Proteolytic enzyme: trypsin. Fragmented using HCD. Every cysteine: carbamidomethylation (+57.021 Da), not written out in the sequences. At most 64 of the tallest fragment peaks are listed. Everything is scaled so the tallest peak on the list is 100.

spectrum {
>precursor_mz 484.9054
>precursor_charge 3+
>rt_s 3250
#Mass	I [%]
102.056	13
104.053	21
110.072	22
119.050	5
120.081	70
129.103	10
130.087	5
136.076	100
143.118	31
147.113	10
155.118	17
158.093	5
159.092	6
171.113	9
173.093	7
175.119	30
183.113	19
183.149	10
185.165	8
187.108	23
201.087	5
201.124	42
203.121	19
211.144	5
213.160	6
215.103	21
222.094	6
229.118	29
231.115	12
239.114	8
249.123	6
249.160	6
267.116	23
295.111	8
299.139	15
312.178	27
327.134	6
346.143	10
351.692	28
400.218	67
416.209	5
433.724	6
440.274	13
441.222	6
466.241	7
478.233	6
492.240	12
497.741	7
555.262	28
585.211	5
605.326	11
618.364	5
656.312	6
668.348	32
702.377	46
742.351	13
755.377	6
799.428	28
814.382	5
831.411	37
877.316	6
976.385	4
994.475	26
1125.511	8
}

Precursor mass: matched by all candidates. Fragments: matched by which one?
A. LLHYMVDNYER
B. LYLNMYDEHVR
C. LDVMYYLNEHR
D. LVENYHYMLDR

Which one? C, LDVMYYLNEHR. In terms of matched b and y ions, the counts are 1 for A, 1 for B, 11 for C and 2 for D.

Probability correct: 99%
Ion assignments: Imm-E at 102.056; Imm-M at 104.053; Imm-H at 110.072; Imm-Y at 136.076; y1-NH3 at 158.093; y1 at 175.119; a2 at 201.124; b2 at 229.118; y2 at 312.178; internal-DVM at 346.143; y6++ at 416.209; y3 at 441.222; y7++ at 497.741; y4 at 555.262; y5 at 668.348; y6-NH3 at 814.382; y6 at 831.411; y7 at 994.475; y8 at 1125.511